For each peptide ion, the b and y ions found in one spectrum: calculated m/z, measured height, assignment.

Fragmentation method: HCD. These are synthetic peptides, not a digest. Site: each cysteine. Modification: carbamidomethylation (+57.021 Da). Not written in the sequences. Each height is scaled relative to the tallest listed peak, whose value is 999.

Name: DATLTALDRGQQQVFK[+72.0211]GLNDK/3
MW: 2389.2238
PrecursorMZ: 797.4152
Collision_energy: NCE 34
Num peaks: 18
147.113 433 y1
187.071 480 b2
262.140 259 y2
288.119 526 b3
376.183 413 y3
489.267 123 y4
502.251 97 b5
546.288 568 y5
746.404 329 y6
795.423 206 y13++
893.473 642 y7
909.479 369 y15++
944.997 731 y16++
992.541 126 y8
995.521 999 y17++
1052.063 337 y18++
1102.587 177 y19++
1142.580 144 b11

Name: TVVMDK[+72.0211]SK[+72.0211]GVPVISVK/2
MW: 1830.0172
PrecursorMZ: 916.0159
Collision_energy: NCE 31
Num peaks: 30
147.113 162 y1
201.123 847 b2
246.181 91 y2
300.192 413 b3
333.213 547 y3
431.232 41 b4
446.297 266 y4
499.816 31 y9++
543.332 5 y10++
545.366 23 y5
546.259 133 b5
595.310 20 b10++
642.419 999 y6
643.390 76 y11++
643.837 10 b11++
700.903 26 y12++
741.487 96 y7
746.375 40 b6
798.508 421 y8
833.407 17 b7
865.492 14 y15++
998.624 176 y9
1033.523 19 b8
1085.656 316 y10
1090.545 36 b9
1189.613 34 b10
1285.773 100 y11
1400.800 244 y12
1531.840 84 y13
1630.908 29 y14

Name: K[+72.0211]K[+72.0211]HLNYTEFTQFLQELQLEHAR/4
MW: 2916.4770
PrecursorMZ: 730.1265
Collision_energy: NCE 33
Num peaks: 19
175.119 572 y1
201.123 173 b2++
375.200 81 y9+++
383.215 252 y3
383.216 252 b5++
401.239 109 b2
512.256 122 b11+++
512.258 122 y4
538.286 128 y13+++
538.298 128 b3
625.342 289 y5
722.369 999 b16+++
753.400 296 y6
765.425 219 b5
995.505 215 y16++
995.527 215 y8
1123.585 252 y9
1158.579 146 b8
1383.738 122 y11

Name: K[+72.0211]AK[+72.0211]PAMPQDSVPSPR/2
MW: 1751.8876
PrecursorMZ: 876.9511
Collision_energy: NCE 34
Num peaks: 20
175.119 62 y1
272.160 109 b2
456.257 123 y4
472.277 533 b3
491.751 38 y9++
557.271 16 y10++
640.366 30 b5
641.316 31 y12++
642.357 157 y6
741.369 64 b13++
741.375 64 y13++
757.384 30 y7
771.407 31 b6
885.442 21 y8
982.495 539 y9
1113.536 107 y10
1184.573 67 y11
1281.626 999 y12
1481.730 60 b13
1481.742 60 y13

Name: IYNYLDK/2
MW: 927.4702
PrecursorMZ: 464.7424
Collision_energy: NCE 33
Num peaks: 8
147.113 756 y1
262.140 677 y2
277.155 356 b2
375.224 656 y3
391.198 302 b3
538.287 392 y4
652.330 753 y5
815.393 999 y6

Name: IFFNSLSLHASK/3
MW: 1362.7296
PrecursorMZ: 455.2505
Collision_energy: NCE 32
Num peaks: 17
147.113 309 y1
234.145 108 y2
261.160 430 b2
278.166 15 y5++
305.182 162 y3
378.224 19 y7++
442.241 436 y4
478.762 240 y9++
522.271 161 b4
552.296 136 y10++
555.325 116 y5
625.830 99 y11++
642.357 607 y6
755.441 377 y7
842.473 999 y8
956.516 339 y9
1103.584 58 y10

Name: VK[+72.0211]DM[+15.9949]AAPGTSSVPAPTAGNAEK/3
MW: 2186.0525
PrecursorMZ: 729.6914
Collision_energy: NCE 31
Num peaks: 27
147.113 395 y1
276.155 24 y2
300.192 74 b2
352.668 41 b6++
394.201 445 y8++
461.235 7 y4
478.246 136 y10++
480.229 169 b9++
518.257 122 y5
562.254 68 b4
567.261 10 b11++
614.812 18 y13++
633.291 116 b5
690.342 48 y7
704.328 636 b6
787.394 574 y8
813.410 15 y18++
858.432 166 y9
920.941 63 b19++
944.441 56 y20++
955.484 999 y10
959.450 82 b9
1044.499 21 y21++
1054.553 13 y11
1133.514 13 b11
1232.583 29 b12
1329.664 5 y14

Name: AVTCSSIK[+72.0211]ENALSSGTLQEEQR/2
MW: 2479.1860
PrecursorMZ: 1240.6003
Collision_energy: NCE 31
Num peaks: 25
171.113 76 b2
175.119 185 y1
272.160 63 b3
303.178 222 y2
432.220 281 y3
519.223 59 b5
561.263 400 y4
606.255 21 b6
689.321 408 y5
760.867 9 b14++
802.405 161 y6
881.434 20 y15++
903.453 14 y7
937.976 6 y16++
960.473 54 b18++
960.474 369 y8
1047.506 541 y9
1105.024 18 y19++
1134.539 999 y10
1247.623 590 y11
1318.660 342 y12
1432.703 334 y13
1561.745 422 y14
1761.861 169 y15
1874.945 11 y16

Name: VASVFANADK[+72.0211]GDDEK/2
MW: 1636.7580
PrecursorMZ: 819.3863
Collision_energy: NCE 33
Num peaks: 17
147.113 152 y1
171.113 580 b2
258.145 866 b3
276.155 228 y2
357.213 50 b4
391.182 216 y3
506.209 114 y4
563.231 570 y5
641.283 69 y11++
763.347 728 y6
878.374 438 y7
949.411 486 y8
1063.454 744 y9
1134.491 925 y10
1281.559 999 y11
1380.628 143 y12
1467.660 134 y13

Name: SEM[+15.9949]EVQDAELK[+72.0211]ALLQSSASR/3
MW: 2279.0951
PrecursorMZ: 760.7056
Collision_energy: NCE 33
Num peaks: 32
175.119 153 y1
217.082 57 b2
262.151 129 y2
318.159 9 y6++
333.188 152 y3
364.117 125 b3
374.701 14 y7++
420.220 275 y4
493.160 245 b4
507.252 724 y5
566.820 18 y10++
592.228 207 b5
623.362 12 y11++
635.311 984 y6
674.800 63 b11++
710.319 10 b12++
720.287 91 b6
748.395 999 y7
835.314 101 b7
861.479 680 y8
906.351 126 b8
932.516 991 y9
1035.394 234 b9
1132.632 326 y10
1148.478 284 b10
1245.716 107 y11
1348.594 18 b11
1374.759 29 y12
1419.631 44 b12
1445.796 11 y13
1532.715 10 b13
1560.823 13 y14

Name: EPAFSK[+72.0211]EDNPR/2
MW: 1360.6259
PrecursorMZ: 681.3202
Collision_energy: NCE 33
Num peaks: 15
175.119 136 y1
227.103 41 b2
272.172 259 y2
298.140 47 b3
386.215 227 y3
415.704 53 y6++
459.220 65 y7++
501.242 215 y4
532.754 43 y8++
616.799 54 y10++
630.284 384 y5
830.400 341 y6
917.432 999 y7
1064.501 277 y8
1135.538 222 y9

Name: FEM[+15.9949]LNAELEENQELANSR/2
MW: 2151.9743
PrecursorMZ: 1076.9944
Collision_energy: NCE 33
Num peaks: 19
175.119 321 y1
262.151 271 y2
277.118 417 b2
376.194 330 y3
424.154 744 b3
447.231 634 y4
537.238 106 b4
560.315 563 y5
689.358 252 y6
722.318 130 b6
817.416 196 y7
931.459 470 y8
1060.502 736 y9
1189.544 834 y10
1302.628 999 y11
1431.671 559 y12
1502.708 549 y13
1616.751 514 y14
1729.835 221 y15